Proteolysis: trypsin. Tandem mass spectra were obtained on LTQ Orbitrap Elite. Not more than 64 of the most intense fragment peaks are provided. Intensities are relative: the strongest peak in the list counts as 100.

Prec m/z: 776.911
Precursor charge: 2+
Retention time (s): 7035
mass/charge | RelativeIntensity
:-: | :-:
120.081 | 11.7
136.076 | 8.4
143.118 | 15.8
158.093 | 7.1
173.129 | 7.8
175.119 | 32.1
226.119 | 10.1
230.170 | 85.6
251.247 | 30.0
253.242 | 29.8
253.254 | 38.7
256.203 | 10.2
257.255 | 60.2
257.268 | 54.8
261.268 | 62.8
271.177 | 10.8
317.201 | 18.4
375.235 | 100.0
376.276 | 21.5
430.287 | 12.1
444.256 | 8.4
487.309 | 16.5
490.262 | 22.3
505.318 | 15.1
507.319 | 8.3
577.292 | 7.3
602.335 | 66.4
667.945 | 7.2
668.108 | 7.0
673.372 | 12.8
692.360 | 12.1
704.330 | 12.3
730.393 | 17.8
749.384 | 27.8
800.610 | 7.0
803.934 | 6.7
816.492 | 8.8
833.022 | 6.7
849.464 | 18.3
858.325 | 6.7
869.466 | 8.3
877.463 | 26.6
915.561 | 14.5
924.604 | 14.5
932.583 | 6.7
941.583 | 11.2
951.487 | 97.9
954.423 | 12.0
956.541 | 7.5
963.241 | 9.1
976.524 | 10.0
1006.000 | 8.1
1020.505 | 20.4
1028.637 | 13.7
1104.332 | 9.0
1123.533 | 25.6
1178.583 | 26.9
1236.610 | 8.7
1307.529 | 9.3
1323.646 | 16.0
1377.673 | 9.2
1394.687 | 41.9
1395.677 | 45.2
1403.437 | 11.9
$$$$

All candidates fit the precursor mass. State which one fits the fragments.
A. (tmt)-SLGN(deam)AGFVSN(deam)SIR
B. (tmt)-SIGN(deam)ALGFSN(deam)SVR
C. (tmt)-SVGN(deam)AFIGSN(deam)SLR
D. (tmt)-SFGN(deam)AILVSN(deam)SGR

Answer: A
b and y ions that find a matching peak: 16 for A, 9 for B, 8 for C and 3 for D.

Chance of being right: 99%
Annotation:
y1 175.12
y3 375.24
y4 490.26
y5 577.29
y9 951.49
y11 1123.53
y12 1236.61
b1 317.20
b2 430.29
b3 487.31
b4 602.34
b5 673.37
b6 730.39
b7 877.46
b8 976.52
b10 1178.58
y1-NH3 158.09
y2-NH3 271.18
a7 849.46
F immonium 120.08
cleaved tag 230.17